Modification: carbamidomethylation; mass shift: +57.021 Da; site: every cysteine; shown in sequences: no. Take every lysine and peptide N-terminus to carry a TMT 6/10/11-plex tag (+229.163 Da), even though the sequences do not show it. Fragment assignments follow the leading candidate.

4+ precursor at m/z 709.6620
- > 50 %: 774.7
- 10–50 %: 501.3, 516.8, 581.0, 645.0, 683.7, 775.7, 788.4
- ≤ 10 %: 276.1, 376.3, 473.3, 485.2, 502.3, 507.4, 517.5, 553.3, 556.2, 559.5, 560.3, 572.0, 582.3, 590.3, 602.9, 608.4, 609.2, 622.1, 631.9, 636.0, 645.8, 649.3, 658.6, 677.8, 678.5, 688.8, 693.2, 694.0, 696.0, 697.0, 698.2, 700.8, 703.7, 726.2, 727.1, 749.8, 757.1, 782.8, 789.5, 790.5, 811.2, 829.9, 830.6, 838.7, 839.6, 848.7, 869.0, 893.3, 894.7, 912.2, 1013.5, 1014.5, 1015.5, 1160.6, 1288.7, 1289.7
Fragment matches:
* 507.4 = b9^2
* 516.8 = y10^3
* 559.5 = y11^3
* 581.0 = b10^2
* 636.0 = b11-H2O^2
* 645.0 = b11^2
* 683.7 = y15^3
* 726.2 = y9^2
* 774.7 = y10^2
* 788.4 = b6
* 789.5 = b6 M+1
* 838.7 = y11^2
* 912.2 = y12^2
* 1013.5 = b9
* 1014.5 = b9 M+1
* 1160.6 = b10
* 1288.7 = b11
* 1289.7 = b11 M+1
Ranking:
* STGPSEPGAFQPPPKPVIVDK, probability 99%
Molecular formula: C122[13C]12H214N27[15N]3O36; Monoisotopic mass: 2834.6151 Da; Error: +1.3 ppm; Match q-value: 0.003; From protein: Large ribosomal subunit protein bL19m (MRPL19, P49406); Species: Homo sapiens; Measured neutral mass: 2834.619 Da; Peptide ends: one end was not made by the enzyme; Residues the ladder does not order: S1-E6, P7-A9, P13-K21

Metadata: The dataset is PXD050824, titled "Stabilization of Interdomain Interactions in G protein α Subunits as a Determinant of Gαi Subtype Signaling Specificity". Sample source (organism): Homo sapiens. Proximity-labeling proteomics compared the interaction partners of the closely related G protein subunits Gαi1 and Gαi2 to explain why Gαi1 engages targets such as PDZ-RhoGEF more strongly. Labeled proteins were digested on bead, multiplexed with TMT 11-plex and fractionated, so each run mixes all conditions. Digestion enzyme: trypsin. Run on Orbitrap Fusion, fragmented with CID. The fragment scans are low resolution (about ±0.5 m/z).